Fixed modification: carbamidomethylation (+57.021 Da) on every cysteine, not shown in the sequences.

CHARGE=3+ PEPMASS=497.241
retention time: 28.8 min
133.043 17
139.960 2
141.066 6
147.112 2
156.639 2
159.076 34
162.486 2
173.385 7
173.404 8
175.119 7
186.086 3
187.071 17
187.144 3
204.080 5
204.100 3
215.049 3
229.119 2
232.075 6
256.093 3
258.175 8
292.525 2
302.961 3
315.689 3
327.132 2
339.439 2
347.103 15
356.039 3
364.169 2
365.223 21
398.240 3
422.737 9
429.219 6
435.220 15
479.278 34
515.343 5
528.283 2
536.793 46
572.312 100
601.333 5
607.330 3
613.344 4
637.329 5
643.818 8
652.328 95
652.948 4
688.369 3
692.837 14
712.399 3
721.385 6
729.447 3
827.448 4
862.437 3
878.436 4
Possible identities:
#1 DACAN[Deamidated]LDVDALRR, probability 0.99
Theoretical neutral mass: 1488.6991 Da; Intensity explained: 79%; Backbone bonds with an ion: 9 of 12; Observed mass: 1488.701 Da; Stretches of unproven order: D1-A2, A10-R12
Marked peaks: immonium C(cam) at 133.043, a(2) at 159.076, y(1) at 175.119, b(2) at 187.071, internal-AC-CO at 204.080, internal-N[Deamidated]L at 229.119, internal-AC at 232.075, y(4)(2+) at 258.175, y(5)(2+) at 315.689, b(3) at 347.103, y(6)(2+) at 365.223, y(7)(2+) at 422.737, y(11)(3+) at 435.220, y(8)(2+) at 479.278, y(4) at 515.343, y(9)-NH3(2+) at 528.283, y(9)(2+) at 536.793, y(10)(2+) at 572.312, y(5)-NH3 at 613.344, y(11)-NH3(2+) at 643.818, y(11)(2+) at 652.328, y(7)-NH3 at 827.448

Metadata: The sample comes from Ferrimicrobium acidiphilum DSM 19497. Sample conditions: run type: fraction series; strain: DSM 19497; material: cells; fraction: basic reverse phase fraction 05. enzyme=trypsin. Instrument: Orbitrap Fusion, HCD.